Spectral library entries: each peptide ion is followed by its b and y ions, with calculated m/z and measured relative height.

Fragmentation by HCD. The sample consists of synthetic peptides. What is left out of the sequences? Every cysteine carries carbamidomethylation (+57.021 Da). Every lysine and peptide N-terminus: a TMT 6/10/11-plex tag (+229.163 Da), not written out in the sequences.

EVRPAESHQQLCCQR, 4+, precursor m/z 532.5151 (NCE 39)
175.119[100] (y1) | 303.178[77] (y2) | 307.695[24] (b3++) | 312.123[4] (y4++) |
359.213[42] (b1) | 379.207[9] (b8+++) | 391.740[11] (b5++) | 421.893[34] (b9+++) |
456.261[61] (b6++) | 458.281[18] (b2) | 463.208[44] (y3) | 464.579[7] (b10+++) |
499.777[82] (b7++) | 502.274[2] (b11+++) | 568.307[94] (b8++) | 614.382[6] (b3) |
623.239[94] (y4) | 632.336[31] (b9++) | 696.365[13] (b10++) | 736.323[70] (y5) |
864.381[39] (y6) | 911.515[10] (b6) | 992.440[15] (y7) | 998.547[15] (b7)

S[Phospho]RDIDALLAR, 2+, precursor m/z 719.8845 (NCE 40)
175.119[91] (y1) | 246.156[13] (y2) | 359.240[7] (y3) | 472.324[10] (y4) |
521.804[3] (y9++) | 543.361[100] (y5) | 658.388[13] (y6) | 771.472[19] (y7) |
886.499[13] (y8)

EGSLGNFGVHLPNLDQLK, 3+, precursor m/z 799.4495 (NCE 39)
359.213[8] (b1) | 376.276[43] (y1) | 416.234[2] (b2) | 489.360[21] (y2) |
503.266[10] (b3) | 528.816[10] (y7++) | 585.358[3] (y8++) | 614.320[78] (b10++) |
616.350[12] (b4) | 617.418[41] (y3) | 653.888[4] (y9++) | 670.862[11] (b11++) |
673.372[8] (b5) | 732.445[21] (y4) | 776.409[2] (b13++) | 787.415[32] (b6) |
845.529[12] (y5) | 890.465[1] (b15++) | 934.483[14] (b7) | 954.494[1] (b16++) |
959.572[9] (y6) | 991.505[66] (b8) | 1056.625[100] (y7) | 1090.573[82] (b9) |
1169.709[9] (y8) | 1227.632[7] (b10) | 1306.768[2] (y9) | 1340.716[2] (b11)